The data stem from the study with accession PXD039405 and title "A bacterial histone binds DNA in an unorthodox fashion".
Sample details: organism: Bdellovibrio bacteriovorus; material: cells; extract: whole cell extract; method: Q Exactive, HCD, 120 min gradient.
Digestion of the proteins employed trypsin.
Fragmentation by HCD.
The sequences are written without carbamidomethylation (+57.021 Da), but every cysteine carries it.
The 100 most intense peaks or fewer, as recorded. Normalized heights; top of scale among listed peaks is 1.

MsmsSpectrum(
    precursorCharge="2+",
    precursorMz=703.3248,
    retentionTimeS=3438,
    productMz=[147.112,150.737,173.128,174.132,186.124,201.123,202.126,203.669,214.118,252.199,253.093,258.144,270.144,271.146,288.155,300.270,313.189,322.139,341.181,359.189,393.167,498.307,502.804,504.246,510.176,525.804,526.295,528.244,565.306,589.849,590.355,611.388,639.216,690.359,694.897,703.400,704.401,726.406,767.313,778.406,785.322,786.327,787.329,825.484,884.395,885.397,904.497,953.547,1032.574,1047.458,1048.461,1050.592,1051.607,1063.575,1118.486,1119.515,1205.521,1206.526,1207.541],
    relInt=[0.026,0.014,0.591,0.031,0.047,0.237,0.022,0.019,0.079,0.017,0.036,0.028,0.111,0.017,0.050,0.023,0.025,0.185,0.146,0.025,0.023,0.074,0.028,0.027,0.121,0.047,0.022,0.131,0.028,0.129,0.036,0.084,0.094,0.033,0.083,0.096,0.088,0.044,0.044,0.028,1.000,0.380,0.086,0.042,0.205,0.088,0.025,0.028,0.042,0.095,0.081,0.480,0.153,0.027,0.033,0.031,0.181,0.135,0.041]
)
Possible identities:
  SISAYVPCHDEK | firm
Modifications: only the fixed ones | Molecular formula: C60H92N16O21S | Intensity explained: 69% | Bond coverage: 7 of 11 | Protein's organism: Bdellovibrio bacteriovorus | Observed mass: 1404.635 Da
Assigned peaks: 147.11 is y1, 528.24 is y4, 785.32 is y6, 393.17 is y6(2+), 884.40 is y7, 1047.46 is y8, 1118.49 is y9, 1205.52 is y10, 201.12 is b2, 288.16 is b3, 359.19 is b4, 258.14 is y2-H2O, 767.31 is y6-H2O, 270.14 is b3-H2O, 341.18 is b4-H2O, 504.25 is b5-H2O, 173.13 is a2, 253.09 is int(HD), 322.14 is int(SAY), 510.18 is int(PCHD), 639.22 is int(PCHDE), 174.13 is a2 isotope, 202.13 is b2 isotope, 271.15 is b3-H2O isotope, 786.33 is y6 isotope, 787.33 is y6 2nd isotope, 885.40 is y7 isotope, 1048.46 is y8 isotope, 1206.53 is y10 isotope